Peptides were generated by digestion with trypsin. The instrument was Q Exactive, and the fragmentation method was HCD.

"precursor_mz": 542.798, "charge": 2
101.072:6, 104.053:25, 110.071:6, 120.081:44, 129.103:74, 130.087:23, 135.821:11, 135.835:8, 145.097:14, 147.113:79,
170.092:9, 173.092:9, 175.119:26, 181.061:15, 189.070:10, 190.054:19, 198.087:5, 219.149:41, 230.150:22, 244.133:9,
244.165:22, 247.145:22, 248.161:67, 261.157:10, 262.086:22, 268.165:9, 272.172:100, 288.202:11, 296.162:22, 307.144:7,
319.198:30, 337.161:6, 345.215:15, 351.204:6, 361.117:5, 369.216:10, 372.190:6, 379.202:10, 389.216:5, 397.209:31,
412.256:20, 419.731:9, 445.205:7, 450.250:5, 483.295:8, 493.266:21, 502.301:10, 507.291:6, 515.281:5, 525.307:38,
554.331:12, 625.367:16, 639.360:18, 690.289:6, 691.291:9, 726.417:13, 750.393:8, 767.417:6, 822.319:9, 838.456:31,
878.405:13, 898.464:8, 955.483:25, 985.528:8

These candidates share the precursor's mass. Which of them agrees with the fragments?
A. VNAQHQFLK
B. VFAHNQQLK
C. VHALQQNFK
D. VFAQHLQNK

Option D, VFAQHLQNK. b and y ions with a match: 4 for A, 7 for B, 4 for C and 11 for D.

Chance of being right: 99%
Ion assignments: 101.07 = immonium Q, 110.07 = immonium H, 120.08 = immonium F, 129.10 = y_1-H2O, 130.09 = y_1-NH3, 147.11 = y_1, 219.15 = a_2, 244.13 = y_2-NH3, 247.15 = b_2, 261.16 = y_2, 337.16 = internal AQH, 372.19 = y_3-NH3, 389.22 = y_3, 419.73 = y_7 2+, 450.25 = internal AQHL, 493.27 = y_8 2+, 502.30 = y_4, 639.36 = y_5, 750.39 = y_6-NH3, 767.42 = y_6, 838.46 = y_7, 985.53 = y_8